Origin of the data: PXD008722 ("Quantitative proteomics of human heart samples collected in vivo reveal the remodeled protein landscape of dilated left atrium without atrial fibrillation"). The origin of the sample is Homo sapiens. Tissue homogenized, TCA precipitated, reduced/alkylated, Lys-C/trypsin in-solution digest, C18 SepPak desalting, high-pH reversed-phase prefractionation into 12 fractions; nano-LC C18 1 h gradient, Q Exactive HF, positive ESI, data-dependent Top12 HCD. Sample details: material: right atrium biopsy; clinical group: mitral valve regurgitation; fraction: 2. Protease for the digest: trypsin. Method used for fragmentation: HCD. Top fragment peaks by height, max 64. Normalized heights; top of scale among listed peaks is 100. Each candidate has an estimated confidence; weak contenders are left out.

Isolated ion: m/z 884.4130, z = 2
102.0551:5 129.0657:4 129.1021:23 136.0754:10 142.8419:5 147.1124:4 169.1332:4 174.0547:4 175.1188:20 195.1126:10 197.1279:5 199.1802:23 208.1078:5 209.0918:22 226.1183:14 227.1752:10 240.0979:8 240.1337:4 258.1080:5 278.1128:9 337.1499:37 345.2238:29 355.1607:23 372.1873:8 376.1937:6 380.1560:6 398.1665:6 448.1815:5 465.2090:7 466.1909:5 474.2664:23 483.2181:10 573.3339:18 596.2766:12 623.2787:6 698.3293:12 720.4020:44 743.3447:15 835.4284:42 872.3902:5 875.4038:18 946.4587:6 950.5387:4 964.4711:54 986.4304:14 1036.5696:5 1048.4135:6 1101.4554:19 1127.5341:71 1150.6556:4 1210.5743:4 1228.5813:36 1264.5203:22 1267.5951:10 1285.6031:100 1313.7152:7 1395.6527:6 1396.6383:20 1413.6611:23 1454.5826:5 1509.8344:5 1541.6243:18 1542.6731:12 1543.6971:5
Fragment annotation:
y1+ 175.12
y3+ 345.22
y4+ 474.27
y5+ 573.33
y6+ 720.40
y7+ 835.43
y8+ 964.47
y9+ 1127.53
y10+ 1228.58
y11+ 1285.60
y12+ 1413.66
b2+ 226.12
b3+ 355.16
b4+ 483.22
b9+ 1048.41
y8-H2O+ 946.46
y10-H2O+ 1210.57
y11-H2O+ 1267.60
y12-H2O+ 1395.65
y12-NH3+ 1396.64
y12-H2O++ 698.33
b2-H2O+ 208.11
b2-NH3+ 209.09
b3-H2O+ 337.15
b4-H2O+ 465.21
b4-NH3+ 466.19
b6-H2O+ 623.28
precursor-H2O++ 875.40
internal-EQ-H2O 240.10
internal-EQ 258.11
imm E 102.06
imm Y 136.08
Candidate peptides:
- N[-17.0265]KEQGTYEDFVEGLR (unlikely)